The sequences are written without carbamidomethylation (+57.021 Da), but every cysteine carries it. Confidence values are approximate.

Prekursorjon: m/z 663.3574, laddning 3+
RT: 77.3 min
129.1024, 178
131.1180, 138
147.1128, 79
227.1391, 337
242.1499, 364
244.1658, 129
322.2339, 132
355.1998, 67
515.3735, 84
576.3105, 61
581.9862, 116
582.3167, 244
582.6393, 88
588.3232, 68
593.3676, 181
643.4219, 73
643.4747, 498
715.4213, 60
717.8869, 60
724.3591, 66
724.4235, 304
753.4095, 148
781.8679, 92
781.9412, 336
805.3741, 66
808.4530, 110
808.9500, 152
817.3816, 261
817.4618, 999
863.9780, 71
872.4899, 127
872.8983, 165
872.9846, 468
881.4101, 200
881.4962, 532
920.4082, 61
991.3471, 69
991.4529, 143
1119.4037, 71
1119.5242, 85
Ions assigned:
mz,ion
129.1024,y1-H2O
147.1128,y1
227.1391,b2
322.2339,y5++
355.1998,b3
Likeliest peptide: [Acetyl]-ALQADFDRAAEDVRKLK
P(correct): 0.90
Close rivals: nothing close
Mods: acetylation on the N-terminus; Matched intensity: 11%; Species: Homo sapiens; Precursor neutral mass: 1987.050 Da

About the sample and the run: The origin of the sample is Homo sapiens. Sample conditions: clinical group: histologically normal; time: adult; material: frontal cortex; extract: basic reversed-phase peptide fractionation; method: basic reversed-phase fractionation, LTQ Orbitrap Elite; fraction: 18. The peptides come from proteins digested with trypsin. Fragmentation was carried out by HCD.